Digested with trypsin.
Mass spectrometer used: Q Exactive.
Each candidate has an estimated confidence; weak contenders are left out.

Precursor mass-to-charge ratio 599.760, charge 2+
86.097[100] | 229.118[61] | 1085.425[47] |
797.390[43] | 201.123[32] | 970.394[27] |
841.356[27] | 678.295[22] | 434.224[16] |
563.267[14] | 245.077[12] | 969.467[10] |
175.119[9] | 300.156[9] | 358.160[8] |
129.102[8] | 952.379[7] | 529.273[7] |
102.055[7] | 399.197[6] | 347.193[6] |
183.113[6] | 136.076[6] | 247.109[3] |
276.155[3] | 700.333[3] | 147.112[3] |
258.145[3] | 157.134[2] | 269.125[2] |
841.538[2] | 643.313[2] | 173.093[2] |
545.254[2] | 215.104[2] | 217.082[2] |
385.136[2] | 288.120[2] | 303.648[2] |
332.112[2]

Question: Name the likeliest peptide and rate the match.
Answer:
  IDEYDESAEK (0.99)

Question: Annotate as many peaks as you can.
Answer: 147.11: y1 | 276.16: y2 | 347.19: y3 | 434.22: y4 | 563.27: y5 | 678.30: y6 | 841.36: y7 | 970.39: y8 | 1085.43: y9 | 229.12: b2 | 358.16: b3 | 129.10: y1-H2O | 258.15: y2-H2O | 545.25: y5-H2O | 952.38: y8-H2O | 201.12: a2 | 217.08: internal ES | 245.08: internal DE | 288.12: internal ESA | 86.10: immonium L/I | 102.06: immonium E | 136.08: immonium Y

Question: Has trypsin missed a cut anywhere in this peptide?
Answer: No.

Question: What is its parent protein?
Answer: GGDEF domain-containing protein (RAM_42285, A0A9R0P604), residues 220 to 229.

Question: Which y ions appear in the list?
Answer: y1, y2, y3, y4, y5, y6, y7, y8 and y9.

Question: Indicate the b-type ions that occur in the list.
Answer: b2 and b3.